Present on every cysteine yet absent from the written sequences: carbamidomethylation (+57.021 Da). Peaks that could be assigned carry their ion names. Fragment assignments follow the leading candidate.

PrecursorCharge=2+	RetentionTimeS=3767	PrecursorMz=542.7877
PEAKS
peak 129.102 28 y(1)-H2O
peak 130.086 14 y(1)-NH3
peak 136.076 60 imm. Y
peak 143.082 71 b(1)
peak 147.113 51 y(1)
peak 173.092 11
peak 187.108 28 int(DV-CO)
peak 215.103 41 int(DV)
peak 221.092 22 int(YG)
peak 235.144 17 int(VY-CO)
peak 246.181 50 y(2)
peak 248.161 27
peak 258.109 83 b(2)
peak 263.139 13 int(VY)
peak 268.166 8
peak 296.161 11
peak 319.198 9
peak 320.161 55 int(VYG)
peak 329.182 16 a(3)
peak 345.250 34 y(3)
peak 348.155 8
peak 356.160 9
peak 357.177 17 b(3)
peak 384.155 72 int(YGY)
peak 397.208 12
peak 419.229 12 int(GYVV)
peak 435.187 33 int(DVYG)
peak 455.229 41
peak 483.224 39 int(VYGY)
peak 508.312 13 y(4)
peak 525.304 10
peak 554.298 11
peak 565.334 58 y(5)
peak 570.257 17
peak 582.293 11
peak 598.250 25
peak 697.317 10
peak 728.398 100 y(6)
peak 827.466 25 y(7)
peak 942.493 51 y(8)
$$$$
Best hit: (+43.01)-VDVYGYVVK
Confidence: high, 99%
Lower-ranked matches: none
Molecular formula: C51H77N11O15; Calculated mass: 1083.5601 Da; Precursor mass error: +0.7 ppm; Protein: Receptor-type tyrosine-protein phosphatase C (PTPRC, P08575); Location: 879-887; Order not shown by the fragments: none

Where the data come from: Taxonomy: Homo sapiens. Recorded for this sample: clinical group: histologically normal; time: adult; material: CD4+ T cells; extract: basic reversed-phase peptide fractionation; method: basic reversed-phase fractionation, LTQ Orbitrap Elite; fraction: 08. Enzymatic digestion was performed using trypsin. The technique used to fragment the peptides was HCD.